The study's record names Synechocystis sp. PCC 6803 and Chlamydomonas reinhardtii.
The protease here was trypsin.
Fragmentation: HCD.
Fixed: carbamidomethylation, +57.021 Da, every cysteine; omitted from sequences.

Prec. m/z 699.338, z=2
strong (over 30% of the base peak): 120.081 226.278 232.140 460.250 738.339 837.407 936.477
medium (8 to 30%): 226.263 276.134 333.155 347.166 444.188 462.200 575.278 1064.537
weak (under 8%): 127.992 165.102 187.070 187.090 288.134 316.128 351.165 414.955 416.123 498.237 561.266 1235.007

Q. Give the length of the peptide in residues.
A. Peptide length = 12 residues.

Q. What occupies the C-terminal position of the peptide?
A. R, arginine.

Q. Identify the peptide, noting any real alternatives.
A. EGFQVVYDIN[Deamidated]GR
ID confidence: confident

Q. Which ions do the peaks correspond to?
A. 120.081 imm. F | 187.070 b2 | 232.140 y2 | 276.134 internal-FQ | 316.128 b3-H2O | 333.155 internal-GFQ | 347.166 y3 | 444.188 b4-H2O | 460.250 y4 | 462.200 b4 | 561.266 b5 | 575.278 y5 | 738.339 y6 | 837.407 y7 | 936.477 y8 | 1064.537 y9

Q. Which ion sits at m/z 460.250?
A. The ion observed at m/z 460.250 is y4. It represents the last 4 residues (INGR), charge 1+.

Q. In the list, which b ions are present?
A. b2, b4 and b5.